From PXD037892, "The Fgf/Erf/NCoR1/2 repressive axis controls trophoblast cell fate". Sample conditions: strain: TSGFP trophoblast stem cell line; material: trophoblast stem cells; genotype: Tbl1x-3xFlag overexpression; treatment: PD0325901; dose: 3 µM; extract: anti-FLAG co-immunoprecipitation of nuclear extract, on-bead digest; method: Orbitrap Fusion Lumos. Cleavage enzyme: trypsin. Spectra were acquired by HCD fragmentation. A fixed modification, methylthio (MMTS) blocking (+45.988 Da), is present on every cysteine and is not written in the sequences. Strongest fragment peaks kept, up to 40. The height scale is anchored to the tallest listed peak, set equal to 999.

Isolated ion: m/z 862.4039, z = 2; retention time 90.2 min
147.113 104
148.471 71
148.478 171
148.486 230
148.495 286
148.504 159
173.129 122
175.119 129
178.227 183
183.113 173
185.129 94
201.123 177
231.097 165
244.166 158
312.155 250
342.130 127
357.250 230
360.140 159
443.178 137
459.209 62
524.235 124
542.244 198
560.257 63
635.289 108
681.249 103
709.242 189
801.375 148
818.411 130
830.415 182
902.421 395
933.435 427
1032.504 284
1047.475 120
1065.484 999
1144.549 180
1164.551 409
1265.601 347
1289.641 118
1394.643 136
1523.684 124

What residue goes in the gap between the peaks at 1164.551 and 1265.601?
Measured gap 101.050 versus residue mass 101.048: a match to threonine (T).

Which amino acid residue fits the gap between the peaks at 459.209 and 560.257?
The difference is 101.048, which corresponds to threonine (T), residue mass 101.048.

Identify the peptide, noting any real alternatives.
VTEETVYTCTGHPLK
Confidence in the match: very high
Not ruled out: none in contention

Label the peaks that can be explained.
[(1065.484, "y9"), (1164.551, "y10"), (902.421, "y8"), (1265.601, "y11"), (312.155, "b3-H2O"), (357.250, "y3"), (542.244, "b5-H2O"), (201.123, "b2"), (183.113, "b2-H2O"), (231.097, "internal-TE"), (360.140, "internal-TEE"), (801.375, "y7"), (1394.643, "y12"), (342.130, "internal-TEE-H2O"), (524.235, "y9-H2O 2+"), (1523.684, "y13"), (173.129, "a2"), (1047.475, "y9-H2O"), (147.113, "y1"), (560.257, "b5"), (459.209, "b4")]